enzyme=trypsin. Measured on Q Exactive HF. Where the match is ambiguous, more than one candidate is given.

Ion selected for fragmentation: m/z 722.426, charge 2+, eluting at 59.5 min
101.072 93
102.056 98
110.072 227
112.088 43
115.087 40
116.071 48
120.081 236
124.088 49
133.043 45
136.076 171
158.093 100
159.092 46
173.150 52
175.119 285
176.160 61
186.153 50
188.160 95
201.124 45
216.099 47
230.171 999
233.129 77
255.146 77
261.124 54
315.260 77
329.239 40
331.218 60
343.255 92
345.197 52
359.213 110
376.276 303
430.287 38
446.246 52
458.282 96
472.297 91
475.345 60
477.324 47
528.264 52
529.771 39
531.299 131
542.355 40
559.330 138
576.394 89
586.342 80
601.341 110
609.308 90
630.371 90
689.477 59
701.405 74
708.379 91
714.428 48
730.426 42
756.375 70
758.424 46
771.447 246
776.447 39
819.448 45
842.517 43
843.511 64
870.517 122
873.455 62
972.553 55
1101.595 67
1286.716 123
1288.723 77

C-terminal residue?
Arginine, symbol R.

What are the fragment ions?
m/z 175.119: y1 +R
m/z 730.426: y7
m/z 843.511: y8 +L
m/z 972.553: y9 +E
m/z 1101.595: y10 +E
m/z 343.255: b1 +[TMT6plex]-I
m/z 472.297: b2 +E
m/z 601.341: b3 +E
m/z 714.428: b4 +L
m/z 771.447: b5 +G
m/z 870.517: b6 +V
m/z 158.093: y1-NH3
m/z 315.260: a1
m/z 842.517: a6
m/z 101.072: imm Q
m/z 102.056: imm E
m/z 112.088: imm R-NH3
m/z 230.171: intact tag

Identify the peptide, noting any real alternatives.
1) [TMT6plex]-IEELGVISQAR 0.99

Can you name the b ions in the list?
b1, b2, b3, b4, b5 and b6.

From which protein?
Aldehyde oxidase 1 (Aox1, O54754), residues 290 to 300.

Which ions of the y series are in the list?
y1, y7, y8, y9 and y10.